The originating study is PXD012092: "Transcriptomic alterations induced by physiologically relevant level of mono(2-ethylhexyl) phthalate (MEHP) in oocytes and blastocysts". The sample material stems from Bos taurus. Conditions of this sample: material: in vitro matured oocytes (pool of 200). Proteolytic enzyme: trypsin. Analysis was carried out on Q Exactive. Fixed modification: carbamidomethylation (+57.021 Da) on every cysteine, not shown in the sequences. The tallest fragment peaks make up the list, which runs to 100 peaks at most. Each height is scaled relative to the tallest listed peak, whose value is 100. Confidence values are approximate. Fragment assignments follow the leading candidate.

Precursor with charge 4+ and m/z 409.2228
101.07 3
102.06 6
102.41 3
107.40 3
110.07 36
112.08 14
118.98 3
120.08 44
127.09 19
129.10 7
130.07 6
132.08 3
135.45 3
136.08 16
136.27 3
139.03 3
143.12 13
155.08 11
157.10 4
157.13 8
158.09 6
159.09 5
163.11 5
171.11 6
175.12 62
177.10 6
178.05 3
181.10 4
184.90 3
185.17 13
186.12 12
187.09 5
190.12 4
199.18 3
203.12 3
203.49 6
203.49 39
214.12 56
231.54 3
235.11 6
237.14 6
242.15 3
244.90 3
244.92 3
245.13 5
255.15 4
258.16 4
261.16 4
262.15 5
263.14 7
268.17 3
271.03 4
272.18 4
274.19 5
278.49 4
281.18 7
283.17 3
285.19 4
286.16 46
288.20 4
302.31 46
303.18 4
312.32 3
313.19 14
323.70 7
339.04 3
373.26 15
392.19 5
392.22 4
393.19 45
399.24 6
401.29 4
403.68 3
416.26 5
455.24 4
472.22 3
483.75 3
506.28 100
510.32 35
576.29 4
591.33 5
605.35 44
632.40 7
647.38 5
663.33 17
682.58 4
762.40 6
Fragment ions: y1 (175.12) | b2 (286.16) | immonium F (120.08) | immonium H (110.07) | y4 (510.32) | y3 (373.26) | y6 (762.40) | b3 (399.24) | y1-NH3 (158.09) | y2 (274.19) | y5 (647.38) | immonium W (159.09) | a2 (258.16) | y7++ (455.24) | y8++ (483.75)
Plausible peptides:
1) VWLPTAGFDHHVVR [high]
Elemental formula: C77H112N22O18
Matched intensity: 29%
Bond coverage: 10 of 13
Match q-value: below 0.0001
Source protein: Phosphatidylinositol 4-kinase beta (PI4KB, O02810)
Organism: Bos taurus